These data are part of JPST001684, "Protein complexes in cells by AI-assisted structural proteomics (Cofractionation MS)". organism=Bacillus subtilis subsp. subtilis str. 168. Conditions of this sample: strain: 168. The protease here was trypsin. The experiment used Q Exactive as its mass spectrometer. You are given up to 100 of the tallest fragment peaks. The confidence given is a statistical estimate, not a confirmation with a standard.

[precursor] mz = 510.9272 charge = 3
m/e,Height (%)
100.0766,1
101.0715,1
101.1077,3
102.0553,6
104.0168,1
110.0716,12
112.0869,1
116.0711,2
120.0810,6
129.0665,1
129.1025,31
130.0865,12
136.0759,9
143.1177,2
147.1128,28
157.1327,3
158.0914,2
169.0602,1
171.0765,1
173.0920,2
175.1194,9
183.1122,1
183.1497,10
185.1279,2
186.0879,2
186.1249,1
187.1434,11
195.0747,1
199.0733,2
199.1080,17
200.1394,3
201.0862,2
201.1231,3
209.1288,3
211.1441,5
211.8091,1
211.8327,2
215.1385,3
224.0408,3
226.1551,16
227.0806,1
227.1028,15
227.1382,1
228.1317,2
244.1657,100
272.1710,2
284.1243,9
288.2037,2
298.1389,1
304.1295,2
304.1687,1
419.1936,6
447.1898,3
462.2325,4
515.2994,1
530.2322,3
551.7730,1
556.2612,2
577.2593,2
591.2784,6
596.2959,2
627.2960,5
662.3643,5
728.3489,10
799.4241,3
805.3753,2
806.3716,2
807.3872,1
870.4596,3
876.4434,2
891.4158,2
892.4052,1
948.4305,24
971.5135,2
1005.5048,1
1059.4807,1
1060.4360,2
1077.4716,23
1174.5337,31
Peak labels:
  147.11 y1
  244.17 y2
  515.30 y4
  662.36 y5
  799.42 y6
  870.46 y7
  971.51 y8
  596.30 y10 2+
  211.14 b2
  129.10 y1-H2O
  130.09 y1-NH3
  226.16 y2-H2O
  227.14 y2-NH3
  183.15 a2
  284.12 int. PEG
  447.19 int. PEGY
  556.26 int. HFRD
  101.11 imm(K)
  102.06 imm(E)
  110.07 imm(H)
  112.09 imm(R-NH3)
  120.08 imm(F)
  136.08 imm(Y)
Leading candidate: LPEGYTAHFRDPK - 0.99
Monoisotopic mass: 1529.7627 Da | Precursor mass error: -1.9 ppm | Share of listed intensity explained: 53% | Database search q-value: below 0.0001 | Protein match: Sucrose-6-phosphate hydrolase (sacA, P07819) | Residues: 152-164 | Measured neutral mass: 1529.760 Da